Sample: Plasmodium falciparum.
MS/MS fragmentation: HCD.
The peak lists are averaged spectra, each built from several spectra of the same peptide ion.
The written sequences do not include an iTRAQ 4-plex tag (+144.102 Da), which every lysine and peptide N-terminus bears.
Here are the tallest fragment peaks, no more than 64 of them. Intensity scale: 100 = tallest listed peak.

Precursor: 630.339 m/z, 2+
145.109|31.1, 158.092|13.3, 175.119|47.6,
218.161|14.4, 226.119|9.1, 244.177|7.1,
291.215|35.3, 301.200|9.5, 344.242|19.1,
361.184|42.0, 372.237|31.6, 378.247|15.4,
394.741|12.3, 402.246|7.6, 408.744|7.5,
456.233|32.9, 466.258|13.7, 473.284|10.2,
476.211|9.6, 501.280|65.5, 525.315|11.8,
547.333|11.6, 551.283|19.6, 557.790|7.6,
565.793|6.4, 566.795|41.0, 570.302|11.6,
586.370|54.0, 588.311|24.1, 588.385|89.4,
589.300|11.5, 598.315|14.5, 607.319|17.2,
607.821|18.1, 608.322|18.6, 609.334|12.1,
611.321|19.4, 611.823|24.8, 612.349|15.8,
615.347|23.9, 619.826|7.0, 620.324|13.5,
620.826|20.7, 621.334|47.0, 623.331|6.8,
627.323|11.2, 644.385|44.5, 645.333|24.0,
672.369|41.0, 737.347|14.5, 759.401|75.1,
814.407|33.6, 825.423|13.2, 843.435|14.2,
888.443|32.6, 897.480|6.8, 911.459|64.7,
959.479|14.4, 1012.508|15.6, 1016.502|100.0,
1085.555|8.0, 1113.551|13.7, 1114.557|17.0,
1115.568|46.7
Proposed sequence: VGAESGPTIER [99%]
Intensity explained: 44% | Bonds covered: 8 of 10
Explained peaks:
cleaved tag	145.11
y1-17	158.09
y1	175.12
b1	244.18
b2	301.20
a3	344.24
b3	372.24
a4	473.28
b4	501.28
b5-18	570.30
b5	588.31
y5-17	598.32
y5	615.35
prec-18(2+)	621.33
b6-18	627.32
b6	645.33
y6	672.37
y7	759.40
b8-18	825.42
b8	843.44
y8	888.44
y9	959.48
y10	1016.50
b10	1085.56